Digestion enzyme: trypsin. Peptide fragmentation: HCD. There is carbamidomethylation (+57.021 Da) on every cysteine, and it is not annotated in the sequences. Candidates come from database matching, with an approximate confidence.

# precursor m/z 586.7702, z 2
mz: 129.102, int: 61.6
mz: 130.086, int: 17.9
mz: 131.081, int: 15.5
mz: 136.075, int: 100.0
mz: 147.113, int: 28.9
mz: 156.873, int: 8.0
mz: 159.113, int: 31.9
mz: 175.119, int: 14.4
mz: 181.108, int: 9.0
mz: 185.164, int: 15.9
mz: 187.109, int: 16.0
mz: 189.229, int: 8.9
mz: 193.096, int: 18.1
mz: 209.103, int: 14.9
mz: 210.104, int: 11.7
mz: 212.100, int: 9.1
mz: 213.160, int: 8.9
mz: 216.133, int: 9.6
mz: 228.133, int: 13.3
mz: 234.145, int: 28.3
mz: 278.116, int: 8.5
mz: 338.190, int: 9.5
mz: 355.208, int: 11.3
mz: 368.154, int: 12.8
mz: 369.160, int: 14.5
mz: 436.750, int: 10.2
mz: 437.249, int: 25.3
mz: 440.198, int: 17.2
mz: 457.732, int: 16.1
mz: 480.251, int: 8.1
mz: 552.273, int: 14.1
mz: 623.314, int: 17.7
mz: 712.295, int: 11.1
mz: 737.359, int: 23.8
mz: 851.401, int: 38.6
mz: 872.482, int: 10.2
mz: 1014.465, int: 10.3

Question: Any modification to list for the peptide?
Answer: No.

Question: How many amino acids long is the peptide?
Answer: Residues: 10.

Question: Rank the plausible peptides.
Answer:
1. TGYNNADVYR (0.99)

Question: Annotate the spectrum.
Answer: {"y1 +R": 175.119, "y3 +VY": 437.249, "y4 +D": 552.273, "y5 +A": 623.314, "y6 +N": 737.359, "y7 +N": 851.401, "y8 +Y": 1014.465, "a2": 131.081, "imm(Y)": 136.075}